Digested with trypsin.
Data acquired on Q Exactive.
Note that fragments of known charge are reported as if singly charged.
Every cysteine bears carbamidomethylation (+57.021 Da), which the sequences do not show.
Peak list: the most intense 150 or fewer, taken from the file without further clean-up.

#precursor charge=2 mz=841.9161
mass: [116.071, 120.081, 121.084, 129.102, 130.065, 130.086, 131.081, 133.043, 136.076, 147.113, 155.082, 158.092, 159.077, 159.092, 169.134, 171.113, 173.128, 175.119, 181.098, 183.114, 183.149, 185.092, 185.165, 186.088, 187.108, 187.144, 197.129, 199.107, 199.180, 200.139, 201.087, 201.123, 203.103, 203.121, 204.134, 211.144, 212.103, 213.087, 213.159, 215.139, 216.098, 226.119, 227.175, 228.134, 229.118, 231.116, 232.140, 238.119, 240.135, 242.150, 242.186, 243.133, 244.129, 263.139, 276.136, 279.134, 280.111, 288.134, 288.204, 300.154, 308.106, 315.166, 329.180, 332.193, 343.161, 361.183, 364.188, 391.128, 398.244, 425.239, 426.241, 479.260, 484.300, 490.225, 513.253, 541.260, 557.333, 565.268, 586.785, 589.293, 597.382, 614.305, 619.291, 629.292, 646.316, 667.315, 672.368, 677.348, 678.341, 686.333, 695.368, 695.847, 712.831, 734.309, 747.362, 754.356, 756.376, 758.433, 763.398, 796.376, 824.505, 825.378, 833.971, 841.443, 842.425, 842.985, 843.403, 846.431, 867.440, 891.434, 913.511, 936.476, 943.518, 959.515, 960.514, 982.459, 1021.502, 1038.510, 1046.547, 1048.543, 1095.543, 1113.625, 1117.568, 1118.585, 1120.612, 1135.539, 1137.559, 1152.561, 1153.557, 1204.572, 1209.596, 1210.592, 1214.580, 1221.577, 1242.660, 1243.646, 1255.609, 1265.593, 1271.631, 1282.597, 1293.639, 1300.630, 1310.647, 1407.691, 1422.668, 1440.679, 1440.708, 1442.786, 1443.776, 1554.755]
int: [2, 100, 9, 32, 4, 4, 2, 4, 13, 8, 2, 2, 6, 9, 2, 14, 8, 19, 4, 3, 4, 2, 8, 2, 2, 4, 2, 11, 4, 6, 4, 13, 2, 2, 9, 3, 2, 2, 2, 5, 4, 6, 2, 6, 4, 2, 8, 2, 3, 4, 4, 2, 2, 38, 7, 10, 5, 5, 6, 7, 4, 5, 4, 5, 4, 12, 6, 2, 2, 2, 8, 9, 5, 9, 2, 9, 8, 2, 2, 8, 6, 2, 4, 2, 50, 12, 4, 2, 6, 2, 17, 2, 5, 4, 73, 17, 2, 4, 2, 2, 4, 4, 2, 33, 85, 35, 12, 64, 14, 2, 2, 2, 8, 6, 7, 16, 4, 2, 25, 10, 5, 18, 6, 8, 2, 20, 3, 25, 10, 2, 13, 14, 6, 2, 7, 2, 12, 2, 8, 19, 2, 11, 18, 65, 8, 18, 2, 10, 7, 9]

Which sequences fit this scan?
AGFPTGGLDLSGMFQGK, probability 99%

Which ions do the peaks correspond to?
147.113 y1; 204.134 y2; 332.193 y3; 479.260 y4; 667.315 y6; 754.356 y7; 867.440 y8; 982.459 y9; 1095.543 y10; 1152.561 y11; 1209.596 y12; 1310.647 y13; 1407.691 y14; 1554.755 y15; 276.136 b3; 1204.572 b13; 129.102 y1-H2O; 130.086 y1-NH3; 187.108 y2-NH3; 315.166 y3-NH3; 1135.539 y11-NH3; 1293.639 y13-NH3; 695.847 y14-NH3++; 513.253 b6-H2O; 216.098 int(TGG); 228.134 int(GGL); 329.180 int(TGGL); 343.161 int(GGLD); 541.260 int(PTGGLD); 120.081 imm(F); 121.084 imm(F) M+1; 1153.557 y11 M+1; 1210.592 y12 M+1

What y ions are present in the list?
y1, y2, y3, y4, y6, y7, y8, y9, y10, y11, y12, y13, y14 and y15.

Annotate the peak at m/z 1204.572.
The peak at m/z 1204.572 comes from b13, that is, the first 13 residues (AGFPTGGLDLSGM), charge 1+.

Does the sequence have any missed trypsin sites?
No, none.

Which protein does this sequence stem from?
Conserved oligomeric Golgi complex subunit 4 (NEMVEDRAFT_v1g161387, A7RPW3), residues 479 to 495.